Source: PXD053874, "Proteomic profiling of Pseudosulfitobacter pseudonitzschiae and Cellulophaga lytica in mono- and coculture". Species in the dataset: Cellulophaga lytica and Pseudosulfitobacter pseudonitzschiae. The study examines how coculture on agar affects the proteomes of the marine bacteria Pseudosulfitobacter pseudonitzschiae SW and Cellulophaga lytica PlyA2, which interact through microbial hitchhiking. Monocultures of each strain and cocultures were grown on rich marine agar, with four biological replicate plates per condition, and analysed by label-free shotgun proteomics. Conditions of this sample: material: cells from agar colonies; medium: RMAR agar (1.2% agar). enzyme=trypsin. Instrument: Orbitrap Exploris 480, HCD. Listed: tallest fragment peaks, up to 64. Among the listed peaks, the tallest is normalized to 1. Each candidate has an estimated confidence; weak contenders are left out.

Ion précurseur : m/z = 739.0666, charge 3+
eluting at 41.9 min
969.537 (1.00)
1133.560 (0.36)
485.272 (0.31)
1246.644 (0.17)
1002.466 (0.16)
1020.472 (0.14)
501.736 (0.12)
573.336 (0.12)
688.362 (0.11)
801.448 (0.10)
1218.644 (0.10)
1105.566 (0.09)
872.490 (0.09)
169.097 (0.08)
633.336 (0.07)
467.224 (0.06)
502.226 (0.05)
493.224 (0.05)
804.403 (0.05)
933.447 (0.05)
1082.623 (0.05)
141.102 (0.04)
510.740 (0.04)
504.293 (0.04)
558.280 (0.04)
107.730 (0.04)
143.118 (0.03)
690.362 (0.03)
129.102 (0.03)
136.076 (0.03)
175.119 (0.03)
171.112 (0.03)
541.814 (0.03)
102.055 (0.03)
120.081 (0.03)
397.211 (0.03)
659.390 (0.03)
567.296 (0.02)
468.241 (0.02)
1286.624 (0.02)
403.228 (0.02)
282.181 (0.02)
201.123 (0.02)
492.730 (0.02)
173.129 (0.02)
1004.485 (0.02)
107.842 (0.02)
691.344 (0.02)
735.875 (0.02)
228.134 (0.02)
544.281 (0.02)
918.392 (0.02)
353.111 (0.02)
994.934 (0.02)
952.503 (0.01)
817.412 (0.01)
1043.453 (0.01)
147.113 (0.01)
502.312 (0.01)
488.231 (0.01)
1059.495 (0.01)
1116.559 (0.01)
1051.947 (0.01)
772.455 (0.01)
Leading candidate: RFSIEGNESLIPALDAVVER
Match confidence: 99%
Formula: C97H159N27O32
Bond coverage: 14 of 19
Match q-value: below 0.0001
Protein match: oxoglutarate dehydrogenase (succinyl-transferring) (Celly_1820, F0RC09)
Protein positions: 206-225
Observed mass: 2214.178 Da
Order taken from the database: R1-I4, A16-V17, V18-E19
Marked peaks: immonium E (102.055) | immonium F (120.081) | int. PA-CO (141.102) | int. AV-CO (143.118) | int. PA (169.097) | int. AV (171.112) | int. SI-CO (173.129) | y1 (175.119) | int. SI (201.123) | int. IPA (282.181) | int. PALD (397.211) | y3 (403.228) | b8++ (467.224) | y9++ (485.272) | b9-H2O++ (501.736) | b9-NH3++ (502.226) | b4 (504.293) | b9++ (510.740) | y10++ (541.814) | b10-H2O++ (558.280) | y5 (573.336) | b5 (633.336) | y6 (688.362) | b6 (690.362) | y7 (801.448) | b7 (804.403) | y8 (872.490) | b8 (933.447) | y9-NH3 (952.503) | y9 (969.537) | b9-H2O (1002.466) | b9 (1020.472) | y10 (1082.623) | a10 (1105.566) | b10 (1133.560) | a11 (1218.644) | b11 (1246.644)